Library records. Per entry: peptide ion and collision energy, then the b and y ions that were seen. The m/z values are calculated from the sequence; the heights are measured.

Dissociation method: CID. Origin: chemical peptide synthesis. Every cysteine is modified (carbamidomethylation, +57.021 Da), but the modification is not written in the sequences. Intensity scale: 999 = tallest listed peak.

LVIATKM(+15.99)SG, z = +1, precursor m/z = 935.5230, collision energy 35
310.107 [60] y3
326.244 [50] b3
397.281 [190] b4
438.202 [270] y4
498.329 [500] b5
539.249 [509] y5
610.286 [490] y6
626.424 [649] b6
723.371 [559] y7
773.459 [999] b7
822.439 [20] y8
860.491 [749] b8

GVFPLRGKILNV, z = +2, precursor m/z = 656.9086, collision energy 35
232.129 [128] y2
304.166 [90] b3
345.213 [128] y3
400.261 [64] y7++
401.218 [38] b4
428.264 [26] b8++
456.803 [26] y8++
458.297 [51] y4
484.806 [179] b9++
505.329 [679] y9++
514.302 [115] b5
541.348 [346] b10++
578.864 [999] y10++
586.392 [64] y5
598.369 [448] b11++
628.398 [282] y11++
643.414 [64] y6
670.404 [102] b6
727.425 [51] b7
799.515 [77] y7
855.520 [269] b8
912.599 [102] y8
968.604 [538] b9
1009.652 [461] y9
1081.688 [397] b10
1156.720 [26] y10
1195.731 [13] b11

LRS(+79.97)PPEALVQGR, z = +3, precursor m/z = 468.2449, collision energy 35
135.600 [10] b2++
175.119 [50] y1
180.603 [10] y3++
230.137 [80] y4++
232.140 [70] y2
267.625 [10] b4++
270.192 [10] b2
286.679 [80] y5++
316.152 [10] b5++
322.198 [70] y6++
360.199 [390] y3
380.673 [50] b6++
416.192 [120] b7++
437.191 [60] b3
459.267 [999] y4
483.772 [30] y9++
522.268 [140] b9++
572.352 [140] y5
586.297 [60] b10++
614.808 [20] b11++
631.296 [90] b5
643.389 [130] y6
645.322 [30] y11++
760.339 [70] b6
772.431 [20] y7
831.376 [100] b7
944.460 [30] b8